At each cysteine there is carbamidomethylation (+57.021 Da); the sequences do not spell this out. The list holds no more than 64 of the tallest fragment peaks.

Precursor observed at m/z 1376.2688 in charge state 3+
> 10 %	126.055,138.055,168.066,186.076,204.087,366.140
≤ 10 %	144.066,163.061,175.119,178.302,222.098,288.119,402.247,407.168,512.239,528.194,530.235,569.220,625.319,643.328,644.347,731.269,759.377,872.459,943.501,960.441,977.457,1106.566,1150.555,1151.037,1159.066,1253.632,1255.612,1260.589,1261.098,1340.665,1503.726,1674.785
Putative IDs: {"GETLEIGNYSFYALDNQNLR carrying about 1810 Da of N-glycan of unsettled composition": "good, 90%"}
Observed mass: 4125.785 Da
Annotation:
- oxonium HexNAc fragment, 138.055
- oxonium HexNAc fragment, 144.066
- oxonium HexNAc-2H2O, 168.066
- y1, 175.119
- oxonium HexNAc-H2O, 186.076
- oxonium HexNAc, 204.087
- b3, 288.119
- oxonium HexHexNAc, 366.140
- y3, 402.247
- b5-H2O, 512.239
- oxonium Hex2HexNAc, 528.194
- b6-H2O, 625.319
- b6, 643.328
- y5, 644.347
- y6, 759.377
- y7, 872.459
- y8, 943.501
- b9-NH3, 960.441
- b9, 977.457
- y9, 1106.566
- Y0++, 1159.066
- y10, 1253.632
- Y1++, 1260.589
- Y1++ M+1, 1261.098
- y11, 1340.665
- y12, 1503.726
- y14, 1674.785

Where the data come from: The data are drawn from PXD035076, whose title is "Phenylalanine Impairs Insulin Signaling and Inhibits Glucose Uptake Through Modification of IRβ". Source organism: Homo sapiens. Sample details: strain: HepG2; material: cells; genotype: ectopic expression of FLAG-tagged insulin receptor; extract: anti-FLAG immunoprecipitation of insulin receptor, on-bead trypsin digest. The digest was prepared with trypsin. MS instrument: Orbitrap Fusion Lumos | fragmentation: HCD.